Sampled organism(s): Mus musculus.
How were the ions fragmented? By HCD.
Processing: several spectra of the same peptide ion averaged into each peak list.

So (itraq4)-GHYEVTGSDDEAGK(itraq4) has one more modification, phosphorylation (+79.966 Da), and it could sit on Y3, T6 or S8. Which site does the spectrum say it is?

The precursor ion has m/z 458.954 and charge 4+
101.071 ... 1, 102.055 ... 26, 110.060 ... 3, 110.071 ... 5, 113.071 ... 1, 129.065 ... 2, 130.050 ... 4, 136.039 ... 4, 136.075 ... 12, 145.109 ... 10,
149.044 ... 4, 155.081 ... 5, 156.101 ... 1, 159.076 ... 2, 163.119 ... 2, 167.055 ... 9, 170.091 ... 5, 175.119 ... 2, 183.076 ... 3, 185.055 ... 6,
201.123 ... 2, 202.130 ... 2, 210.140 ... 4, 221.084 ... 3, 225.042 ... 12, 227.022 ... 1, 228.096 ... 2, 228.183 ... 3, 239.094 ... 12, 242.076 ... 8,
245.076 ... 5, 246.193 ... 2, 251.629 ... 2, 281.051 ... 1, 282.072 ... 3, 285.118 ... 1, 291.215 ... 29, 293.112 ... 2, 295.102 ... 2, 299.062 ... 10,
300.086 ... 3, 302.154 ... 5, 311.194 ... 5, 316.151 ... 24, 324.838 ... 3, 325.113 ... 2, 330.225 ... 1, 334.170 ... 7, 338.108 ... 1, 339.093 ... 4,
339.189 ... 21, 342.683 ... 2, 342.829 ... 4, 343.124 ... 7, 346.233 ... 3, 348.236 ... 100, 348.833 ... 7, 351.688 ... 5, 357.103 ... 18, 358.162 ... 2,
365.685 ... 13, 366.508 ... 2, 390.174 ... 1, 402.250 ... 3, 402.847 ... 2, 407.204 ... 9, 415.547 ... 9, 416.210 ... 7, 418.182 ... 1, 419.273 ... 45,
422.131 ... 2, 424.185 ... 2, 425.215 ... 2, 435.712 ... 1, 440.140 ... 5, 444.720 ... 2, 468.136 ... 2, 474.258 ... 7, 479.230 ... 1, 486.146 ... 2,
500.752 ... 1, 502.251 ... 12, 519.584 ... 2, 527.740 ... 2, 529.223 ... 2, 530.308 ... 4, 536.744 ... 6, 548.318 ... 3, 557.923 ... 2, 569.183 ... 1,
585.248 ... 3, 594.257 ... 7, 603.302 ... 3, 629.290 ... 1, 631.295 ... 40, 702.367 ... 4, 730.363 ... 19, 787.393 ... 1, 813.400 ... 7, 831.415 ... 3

(itraq4)-GHYEVTGS(ph)DDEAGK(itraq4), with S8 as the site. The modification must be on S8, not on T6, to fit b6²⁺ at 416.210, b7²⁺ at 444.720 and b6 at 831.415. The fragment evidence, b4²⁺ at 316.151, b4 at 631.295 and b5 at 730.363, agrees with S8 but not with Y3.

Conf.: highly likely
Also possible: (itraq4)-GHYEVT(ph)GSDDEAGK(itraq4) - less likely
Identified fragments, assuming the first: 291.215 [y1 +K(itraq4)]; 348.236 [y2 +G]; 419.273 [y3 +A]; 210.140 [y3²⁺]; 548.318 [y4 +E]; 202.130 [b1 +(itraq4)-G]; 339.189 [b2 +H]; 502.251 [b3 +Y]; 251.629 [b3²⁺]; 631.295 [b4 +E]; 316.151 [b4²⁺]; 730.363 [b5 +V]; 365.685 [b5²⁺]; 831.415 [b6 +T]; 416.210 [b6²⁺]; 444.720 [b7²⁺ +G]; 330.225 [y2-H2O]; 402.250 [y3-NH3]; 530.308 [y4-H2O]; 813.400 [b6-H2O]; 407.204 [b6-H2O²⁺]; 435.712 [b7-H2O²⁺]; 479.230 [b8-H3PO4²⁺]; 536.744 [b9-H3PO4²⁺]; 594.257 [b10-H3PO4²⁺]; 311.194 [a2]; 474.258 [a3]; 603.302 [a4]; 702.367 [a5]; 101.071 [internal AG-CO]; 129.065 [internal AG]; 159.076 [internal TG]; 201.123 [internal VT]; 245.076 [internal DE]; 293.112 [internal YE]; 102.055 [E immonium]; 110.071 [H immonium]; 136.075 [Y immonium]; 145.109 [tag ion]